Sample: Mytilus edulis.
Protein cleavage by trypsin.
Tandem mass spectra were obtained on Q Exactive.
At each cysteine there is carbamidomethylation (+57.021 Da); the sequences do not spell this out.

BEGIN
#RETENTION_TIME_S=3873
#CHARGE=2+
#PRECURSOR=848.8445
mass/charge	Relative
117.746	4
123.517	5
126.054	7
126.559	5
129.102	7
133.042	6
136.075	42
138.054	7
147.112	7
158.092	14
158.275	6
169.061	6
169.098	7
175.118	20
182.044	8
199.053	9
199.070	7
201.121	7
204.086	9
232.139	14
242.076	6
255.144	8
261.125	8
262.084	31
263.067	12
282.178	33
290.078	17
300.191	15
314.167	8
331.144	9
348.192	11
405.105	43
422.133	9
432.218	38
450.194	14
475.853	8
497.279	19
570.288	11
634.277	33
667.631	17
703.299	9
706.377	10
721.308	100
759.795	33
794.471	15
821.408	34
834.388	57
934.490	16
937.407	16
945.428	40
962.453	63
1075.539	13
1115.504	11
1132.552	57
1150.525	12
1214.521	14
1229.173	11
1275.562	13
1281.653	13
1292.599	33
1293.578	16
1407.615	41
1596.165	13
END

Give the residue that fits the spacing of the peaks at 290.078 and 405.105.
It works out to 115.027, which fits aspartate (D) (residue mass 115.027).

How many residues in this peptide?
Peptide length = 15 residues.

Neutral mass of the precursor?
The m/z less the proton mass (1.00728), all multiplied by 2, is 1695.674 Da.

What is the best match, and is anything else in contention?
CEDCGLQLSSDAEGR
Chance of being right: 0.99

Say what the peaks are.
- a1, 133.042
- y1-NH3, 158.092
- y1, 175.118
- int LS, 201.121
- y2, 232.139
- a2, 262.084
- b2, 290.078
- int CGL, 331.144
- b3, 405.105
- y4, 432.218
- y6, 634.277
- y7-H2O, 703.299
- y7, 721.308
- y8, 834.388
- y9-NH3, 945.428
- y9, 962.453
- y10, 1075.539
- y11, 1132.552
- y12-NH3, 1275.562
- y12, 1292.599
- y13, 1407.615

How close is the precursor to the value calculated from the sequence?
Calculated m/z: 848.8487; error: -4.9 ppm.